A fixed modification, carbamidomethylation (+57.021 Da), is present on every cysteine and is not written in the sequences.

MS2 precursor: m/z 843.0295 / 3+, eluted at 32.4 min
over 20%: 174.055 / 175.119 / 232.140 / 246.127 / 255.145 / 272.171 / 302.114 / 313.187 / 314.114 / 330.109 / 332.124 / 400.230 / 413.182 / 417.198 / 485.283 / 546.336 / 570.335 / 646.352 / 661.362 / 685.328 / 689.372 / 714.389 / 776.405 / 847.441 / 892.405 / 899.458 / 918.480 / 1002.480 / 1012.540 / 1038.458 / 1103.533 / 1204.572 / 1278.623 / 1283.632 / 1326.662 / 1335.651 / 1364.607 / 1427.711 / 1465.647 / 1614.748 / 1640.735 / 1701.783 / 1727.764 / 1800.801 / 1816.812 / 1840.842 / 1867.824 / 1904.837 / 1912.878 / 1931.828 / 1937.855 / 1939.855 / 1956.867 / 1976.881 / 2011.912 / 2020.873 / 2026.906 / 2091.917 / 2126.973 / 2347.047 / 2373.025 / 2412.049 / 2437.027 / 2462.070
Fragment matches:
m/z 714.39: y7
m/z 272.17: y2
m/z 1002.48: y9
m/z 175.12: y1
m/z 246.13: a2
m/z 400.23: y3
m/z 1103.53: y10
m/z 570.34: y5
m/z 1465.65: y13
m/z 1204.57: y11
m/z 255.15: y2-NH3
m/z 1364.61: y12
Leading candidate: CINCEGSGALTCTTCQGSGIQPR (90%)
Chemical formula: C97H163N33O38S4 | Calculated mass: 2526.0720 Da | Mass error: -2.1 ppm | Intensity explained: 19% | Precursor neutral mass: 2526.067 Da | Stretches of unproven order: C1-L10, C15-Q16, G17-S18, G19-I20

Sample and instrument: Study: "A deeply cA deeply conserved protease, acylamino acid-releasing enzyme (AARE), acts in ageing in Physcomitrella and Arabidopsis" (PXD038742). Protonema extracts; anti-GFP (GFP-Trap) immunoprecipitation of Citrine-tagged AARE; SDS-PAGE band excision or on-bead trypsin digestion, C18 StageTips; nanoLC-MS/MS on Orbitrap Q Exactive Plus; Mascot and MaxQuant label-free quantification. Sample conditions: organism: Physcomitrella patens. Proteolysis was carried out with trypsin.